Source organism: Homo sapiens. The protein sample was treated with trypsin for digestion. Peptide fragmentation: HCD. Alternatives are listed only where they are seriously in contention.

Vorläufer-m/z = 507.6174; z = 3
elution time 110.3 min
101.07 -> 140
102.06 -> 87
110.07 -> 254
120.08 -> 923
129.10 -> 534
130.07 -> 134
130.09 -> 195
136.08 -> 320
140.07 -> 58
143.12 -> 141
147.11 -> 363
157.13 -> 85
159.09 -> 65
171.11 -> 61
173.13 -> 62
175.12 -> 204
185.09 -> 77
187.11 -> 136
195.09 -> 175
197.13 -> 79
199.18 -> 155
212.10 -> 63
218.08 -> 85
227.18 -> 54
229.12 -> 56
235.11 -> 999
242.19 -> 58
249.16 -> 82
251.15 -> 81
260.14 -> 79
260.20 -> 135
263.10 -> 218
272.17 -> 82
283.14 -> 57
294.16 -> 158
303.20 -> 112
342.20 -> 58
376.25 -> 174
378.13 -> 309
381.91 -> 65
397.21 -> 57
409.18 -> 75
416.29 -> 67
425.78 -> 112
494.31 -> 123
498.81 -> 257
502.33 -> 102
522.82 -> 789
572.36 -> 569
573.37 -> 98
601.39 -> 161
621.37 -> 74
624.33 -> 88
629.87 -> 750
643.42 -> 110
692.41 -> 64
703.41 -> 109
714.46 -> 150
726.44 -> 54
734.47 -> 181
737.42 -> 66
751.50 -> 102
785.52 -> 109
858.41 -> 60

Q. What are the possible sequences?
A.
- N(+0.98)FDVGHVPIRLPR: confident, 99%

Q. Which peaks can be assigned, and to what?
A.
y1	175.12
y2	272.17
y6	751.50
y6 2+	376.25
y7 2+	425.78
y8 2+	494.31
y9 2+	522.82
y10 2+	572.36
y10 3+	381.91
y11 2+	629.87
y12 2+	703.41
b2	263.10
b3	378.13
y6-NH3	734.47
a2	235.11
GH internal	195.09
VP internal	197.13
VGH internal	294.16
DVGH internal	409.18
H immonium	110.07
F immonium	120.08